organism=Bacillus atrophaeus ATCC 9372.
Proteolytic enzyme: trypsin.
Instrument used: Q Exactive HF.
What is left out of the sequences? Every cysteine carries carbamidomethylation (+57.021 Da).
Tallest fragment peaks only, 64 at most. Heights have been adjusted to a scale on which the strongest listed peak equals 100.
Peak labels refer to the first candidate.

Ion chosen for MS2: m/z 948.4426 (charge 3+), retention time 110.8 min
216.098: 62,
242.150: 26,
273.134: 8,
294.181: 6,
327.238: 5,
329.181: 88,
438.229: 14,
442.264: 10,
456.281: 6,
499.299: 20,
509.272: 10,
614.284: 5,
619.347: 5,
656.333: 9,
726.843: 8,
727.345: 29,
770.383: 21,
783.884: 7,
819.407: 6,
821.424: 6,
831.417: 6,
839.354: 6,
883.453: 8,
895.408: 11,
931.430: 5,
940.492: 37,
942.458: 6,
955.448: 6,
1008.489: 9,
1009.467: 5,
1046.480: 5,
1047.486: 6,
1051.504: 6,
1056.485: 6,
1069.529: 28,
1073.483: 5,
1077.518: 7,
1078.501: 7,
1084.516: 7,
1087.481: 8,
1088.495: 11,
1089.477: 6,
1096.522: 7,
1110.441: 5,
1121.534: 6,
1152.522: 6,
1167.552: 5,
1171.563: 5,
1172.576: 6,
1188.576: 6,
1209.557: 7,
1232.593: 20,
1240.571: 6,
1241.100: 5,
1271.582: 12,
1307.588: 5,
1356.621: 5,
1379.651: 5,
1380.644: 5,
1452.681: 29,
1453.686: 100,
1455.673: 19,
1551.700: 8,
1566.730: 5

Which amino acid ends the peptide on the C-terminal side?
Lysine, K.

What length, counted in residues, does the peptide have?
Its length is 28 residues.

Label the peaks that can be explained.
216.098 [int(GAS)], 242.150 [b_3], 438.229 [y_4], 456.281 [b_5], 509.272 [y_5], 619.347 [b_6], 656.333 [y_6], 770.383 [y_7], 883.453 [y_8], 940.492 [y_9], 942.458 [parent-H2O 3+], 1051.504 [y_10-H2O], 1069.529 [y_10], 1077.518 [b_12], 1232.593 [y_11], 1379.651 [y_12], 1380.644 [y_12 13C], 1551.700 [y_14]

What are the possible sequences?
AVAITYTGDGGASQGDFYEGINFAGAYK
ID confidence: 0.99